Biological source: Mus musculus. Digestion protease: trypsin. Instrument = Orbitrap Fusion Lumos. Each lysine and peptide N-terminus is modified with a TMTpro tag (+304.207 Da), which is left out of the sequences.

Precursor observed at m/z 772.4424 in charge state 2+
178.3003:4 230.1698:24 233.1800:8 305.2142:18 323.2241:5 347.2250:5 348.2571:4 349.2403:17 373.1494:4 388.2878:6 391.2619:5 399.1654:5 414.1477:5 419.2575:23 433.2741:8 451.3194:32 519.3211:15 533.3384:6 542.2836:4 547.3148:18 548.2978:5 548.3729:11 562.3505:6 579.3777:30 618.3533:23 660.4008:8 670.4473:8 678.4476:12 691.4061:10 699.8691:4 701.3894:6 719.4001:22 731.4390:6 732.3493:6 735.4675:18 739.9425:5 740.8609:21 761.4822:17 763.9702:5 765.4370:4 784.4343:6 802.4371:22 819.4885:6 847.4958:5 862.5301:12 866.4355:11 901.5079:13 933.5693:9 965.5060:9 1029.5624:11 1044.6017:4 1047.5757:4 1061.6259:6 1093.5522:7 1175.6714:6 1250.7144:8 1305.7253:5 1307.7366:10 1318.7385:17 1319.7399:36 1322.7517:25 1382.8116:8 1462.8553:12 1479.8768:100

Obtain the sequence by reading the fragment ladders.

The precursor sits at m/z 772.4424 with charge 2+, so the neutral mass is 1542.870 Da.

y ladder, read from the C-terminal end, beginning with water plus a proton (19.018):
y1 451.3194: +432.3016 = K(+304.21)
y2 579.3777: +128.0583 = Q
y3 678.4476: +99.0699 = V
MH+ minus the last y ion: 865.43 = a stretch that the mass alone does not identify

Reading the b ions from the N-terminus, with a proton (1.007) as the start:
b1 419.2575: +418.2502 = N with the terminal +304.21
b2 547.3148: +128.0573 = Q
b3 618.3533: +71.0385 = A
b4 719.4001: +101.0468 = T
b5 866.4355: +147.0354 = M(+15.99)
b6 965.5060: +99.0705 = V
b7 1093.5522: +128.0462 = Q
From the last b ion to the whole peptide (MH+, less water): 432.31 = K(+304.21)

Sequence matched: NQATM[Oxidation]VQK (theoretical mass 1542.869 Da).

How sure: near certain, 99%
Explained peaks:
intact tag 305.21
a1 391.26
b1 419.26
y1 451.32
a2 519.32
b2 547.31
y2-NH3 562.35
y2 579.38
b3 618.35
y3 678.45
a4 691.41
b4-H2O 701.39
b4 719.40
y4-CH4SO 761.48
b5-CH4SO 802.44
y5-CH4SO 862.53
b5 866.44
b6-CH4SO 901.51
y6-CH4SO 933.57
b6 965.51
b7-CH4SO 1029.56
y7-CH4SO 1061.63
b7 1093.55